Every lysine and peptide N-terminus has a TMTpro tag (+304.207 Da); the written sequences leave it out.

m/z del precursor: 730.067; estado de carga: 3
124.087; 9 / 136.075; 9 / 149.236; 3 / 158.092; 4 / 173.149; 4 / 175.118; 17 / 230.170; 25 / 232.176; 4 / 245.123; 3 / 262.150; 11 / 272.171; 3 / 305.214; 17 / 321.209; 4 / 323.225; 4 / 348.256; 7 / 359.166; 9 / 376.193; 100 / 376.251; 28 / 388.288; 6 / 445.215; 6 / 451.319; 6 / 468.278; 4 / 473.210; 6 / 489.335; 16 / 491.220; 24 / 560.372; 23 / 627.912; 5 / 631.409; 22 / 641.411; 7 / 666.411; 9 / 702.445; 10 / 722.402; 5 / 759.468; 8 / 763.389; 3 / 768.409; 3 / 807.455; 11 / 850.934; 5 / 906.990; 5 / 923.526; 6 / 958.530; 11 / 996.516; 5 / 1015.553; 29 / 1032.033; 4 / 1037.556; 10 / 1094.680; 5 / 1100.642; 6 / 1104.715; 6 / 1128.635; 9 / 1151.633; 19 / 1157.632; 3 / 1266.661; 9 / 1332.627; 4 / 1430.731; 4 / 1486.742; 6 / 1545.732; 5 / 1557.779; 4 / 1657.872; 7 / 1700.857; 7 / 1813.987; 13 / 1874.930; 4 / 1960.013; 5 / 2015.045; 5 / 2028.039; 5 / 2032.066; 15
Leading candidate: ALAAAGYDVEKN(+0.98)NSR
Reliability: 99%
Modifications: deamidation on N12; Formula: C82[13C]14H156N22[15N]4O31; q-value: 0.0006; Neutral mass: 2187.179 Da
Peaks accounted for: 175.118 y(1), 262.150 y(2), 376.193 y(3), 491.220 y(4), 923.526 y(5), 1151.633 y(7), 1266.661 y(8), 1486.742 y(10), 1557.779 y(11), 376.251 b(1), 489.335 b(2), 560.372 b(3), 631.409 b(4), 702.445 b(5), 759.468 b(6), 1037.556 b(8), 158.092 y(1)-NH3, 245.123 y(2)-NH3, 359.166 y(3)-NH3, 473.210 y(4)-H2O, 348.256 a(1), 136.075 Imm-Y, 305.214 cleaved tag

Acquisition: Source species: Mus musculus. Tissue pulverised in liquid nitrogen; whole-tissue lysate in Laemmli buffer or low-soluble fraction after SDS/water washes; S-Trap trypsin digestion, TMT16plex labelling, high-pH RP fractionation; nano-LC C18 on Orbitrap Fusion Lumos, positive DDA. The sample: strain: C57BL/6J; genotype: wild type; mixed in run: ages 6, 15, 24 and 30 months. Proteins were proteolysed with trypsin. Recorded on Orbitrap Fusion Lumos.